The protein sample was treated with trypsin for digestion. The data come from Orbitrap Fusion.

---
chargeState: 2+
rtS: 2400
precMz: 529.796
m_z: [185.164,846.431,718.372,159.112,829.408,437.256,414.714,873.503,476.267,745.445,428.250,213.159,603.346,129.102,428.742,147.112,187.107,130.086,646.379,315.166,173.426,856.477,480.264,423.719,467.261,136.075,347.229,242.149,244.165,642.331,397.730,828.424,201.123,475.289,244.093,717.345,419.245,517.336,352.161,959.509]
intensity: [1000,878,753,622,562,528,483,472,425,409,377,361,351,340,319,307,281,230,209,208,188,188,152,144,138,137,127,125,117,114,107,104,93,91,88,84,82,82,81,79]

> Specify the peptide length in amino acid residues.
It contains 10 residues.

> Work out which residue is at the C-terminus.
Lysine (K).

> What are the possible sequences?
VLQDGAQTVK
Probability: 99%

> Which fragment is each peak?
129.102 -> y1-H2O; 130.086 -> y1-NH3; 147.112 -> y1; 185.164 -> a2; 201.123 -> internal TV; 213.159 -> b2; 242.149 -> internal LQ; 244.093 -> internal QD; 347.229 -> y3; 414.714 -> y8-H2O²⁺; 423.719 -> y8²⁺; 475.289 -> y4; 480.264 -> y9²⁺; 603.346 -> y6; 718.372 -> y7; 828.424 -> y8-H2O; 829.408 -> y8-NH3; 846.431 -> y8; 959.509 -> y9
Probable co-eluting peptide: SVQVEKLEK [z=2] - 187.107 -> b2; 315.166 -> b3; 517.336 -> y4; 646.379 -> y5; 745.445 -> y6; 873.503 -> y7